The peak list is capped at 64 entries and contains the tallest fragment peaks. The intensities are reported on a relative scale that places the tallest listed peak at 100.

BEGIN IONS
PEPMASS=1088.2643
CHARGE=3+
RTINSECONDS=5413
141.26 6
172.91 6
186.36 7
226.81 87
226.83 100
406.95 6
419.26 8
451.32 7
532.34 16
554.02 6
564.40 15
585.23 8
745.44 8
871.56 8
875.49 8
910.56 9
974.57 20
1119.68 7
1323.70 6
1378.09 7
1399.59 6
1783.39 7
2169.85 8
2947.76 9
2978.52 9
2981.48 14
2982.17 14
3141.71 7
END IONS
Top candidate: [TMTpro]-NLPM[Oxidation]VVPGWEDSTLGNIFTGHIIK[TMTpro] [0.90]
Share of listed intensity explained: 25%
Backbone bonds with an ion: 8 of 23
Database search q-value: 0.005
Protein's organism: Bdellovibrio bacteriovorus
Observed mass: 3261.771 Da
Stretches of unproven order: P3-V5, P7-I17, F18-T19, G20-I22
Fragment assignments: 451.32 -> y1; 564.40 -> y2; 871.56 -> y5; 1119.68 -> y7; 419.26 -> b1; 532.34 -> b2; 875.49 -> b5; 974.57 -> b6; 910.56 -> b6-CH4SO; 585.23 -> PGWED internal

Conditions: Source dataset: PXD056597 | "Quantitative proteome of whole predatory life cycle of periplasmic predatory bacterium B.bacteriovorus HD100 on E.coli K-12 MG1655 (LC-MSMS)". The sample derives from Bdellovibrio bacteriovorus HD100. Digestion enzyme: trypsin. MS used: Orbitrap Fusion Lumos.